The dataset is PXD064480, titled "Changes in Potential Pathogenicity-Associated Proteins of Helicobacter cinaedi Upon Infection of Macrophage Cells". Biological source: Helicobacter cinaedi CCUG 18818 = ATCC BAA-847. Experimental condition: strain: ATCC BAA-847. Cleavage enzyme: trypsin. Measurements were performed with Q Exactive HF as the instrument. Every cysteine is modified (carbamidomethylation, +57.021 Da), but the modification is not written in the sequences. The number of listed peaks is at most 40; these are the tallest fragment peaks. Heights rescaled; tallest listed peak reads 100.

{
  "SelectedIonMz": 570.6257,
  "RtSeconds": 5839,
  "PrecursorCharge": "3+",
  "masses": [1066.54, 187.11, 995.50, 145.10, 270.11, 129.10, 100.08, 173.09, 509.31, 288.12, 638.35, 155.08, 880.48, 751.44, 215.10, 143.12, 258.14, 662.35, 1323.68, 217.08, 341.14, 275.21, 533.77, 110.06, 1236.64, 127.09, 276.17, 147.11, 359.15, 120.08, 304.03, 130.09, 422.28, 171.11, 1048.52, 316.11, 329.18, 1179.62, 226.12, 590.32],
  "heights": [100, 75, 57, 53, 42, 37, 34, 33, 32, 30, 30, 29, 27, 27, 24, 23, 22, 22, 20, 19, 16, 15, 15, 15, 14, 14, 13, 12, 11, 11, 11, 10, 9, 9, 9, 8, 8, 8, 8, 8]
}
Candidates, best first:
1. ATDVSGIADEIESFKK (0.99)
PTMs: none
Chemical formula: C74H120N18O28
Theoretical neutral mass: 1708.8519 Da
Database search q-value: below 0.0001
Order not fixed by the main ion series: A1-T2
Ions assigned:
1066.54	y9
187.11	internal VS
995.50	y8
145.10	a2
270.11	b3-H2O
129.10	y1-H2O
173.09	b2
509.31	y4
288.12	b3
638.35	y5
155.08	b2-H2O
880.48	y7
751.44	y6
215.10	internal DV
143.12	internal GI-CO
258.14	internal SGI
662.35	y12(2+)
1323.68	y12
217.08	internal TD
275.21	y2
533.77	y9(2+)
1236.64	y11
276.17	internal FK
147.11	y1
120.08	imm. F
130.09	y1-NH3
422.28	y3
171.11	internal GI
1048.52	y9-H2O
316.11	internal ADE
329.18	internal SGIA
1179.62	y10
590.32	y10(2+)